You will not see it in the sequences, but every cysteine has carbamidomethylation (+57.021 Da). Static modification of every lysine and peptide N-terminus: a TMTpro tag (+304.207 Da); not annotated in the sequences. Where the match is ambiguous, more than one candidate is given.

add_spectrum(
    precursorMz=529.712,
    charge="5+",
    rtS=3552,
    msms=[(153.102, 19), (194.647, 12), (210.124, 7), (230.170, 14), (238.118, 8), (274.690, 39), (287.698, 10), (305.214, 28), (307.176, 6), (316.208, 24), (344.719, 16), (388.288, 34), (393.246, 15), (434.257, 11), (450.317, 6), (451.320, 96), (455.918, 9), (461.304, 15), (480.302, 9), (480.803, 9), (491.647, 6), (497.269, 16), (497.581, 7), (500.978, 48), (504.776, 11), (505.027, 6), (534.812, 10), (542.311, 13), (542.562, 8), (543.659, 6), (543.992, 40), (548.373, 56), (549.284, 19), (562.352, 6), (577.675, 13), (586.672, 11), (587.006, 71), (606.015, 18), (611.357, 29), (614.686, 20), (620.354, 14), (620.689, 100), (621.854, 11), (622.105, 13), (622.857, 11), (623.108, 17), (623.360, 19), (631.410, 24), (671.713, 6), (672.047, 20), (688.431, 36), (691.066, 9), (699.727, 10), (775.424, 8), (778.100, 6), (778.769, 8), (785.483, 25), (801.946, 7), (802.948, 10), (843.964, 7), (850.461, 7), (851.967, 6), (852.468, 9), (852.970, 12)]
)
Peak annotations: 451.320 y(1) +K; 548.373 y(2) +P; 274.690 y(2)^2; 631.410 y(3) +T[Dehydrated]; 316.208 y(3)^2; 688.431 y(4) +G; 344.719 y(4)^2; 785.483 y(5) +P; 393.246 y(5)^2; 434.257 b(1) +E; 549.284 b(2) +D; 534.812 b(4)^2 +SK; 500.978 b(5)^3 +K; 543.992 b(6)^3 +E; 587.006 b(7)^3 +E; 620.689 b(8)^3 +T; 672.047 b(10)^3 +PG; 699.727 b(11)^3 +T[Dehydrated]; 238.118 int(PGT[Dehydrated]); 562.352 int(KE); 305.214 whole tag
Best match: EDSKKEETPGT[Dehydrated]PK (prob. 0.90)
Formula: C92[13C]28H198N20[15N]8O36
Calculated monoisotopic mass: 2643.5226 Da
Cleavages seen: 11 of 12
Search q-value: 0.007
Protein match: Translocation protein SEC62 (Sec62, Q8BU14)
Species: Mus musculus
Measured neutral mass: 2643.524 Da
Order not shown by the fragments: S3-K4

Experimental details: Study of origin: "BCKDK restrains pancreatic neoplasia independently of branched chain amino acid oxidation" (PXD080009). Source species: Mus musculus. Sample conditions: material: pancreas tissue; extract: phosphopeptide enrichment (Fe-NTA). Digestion protease: trypsin. The measurements used Orbitrap Fusion Lumos as the mass spectrometer and HCD for fragmentation.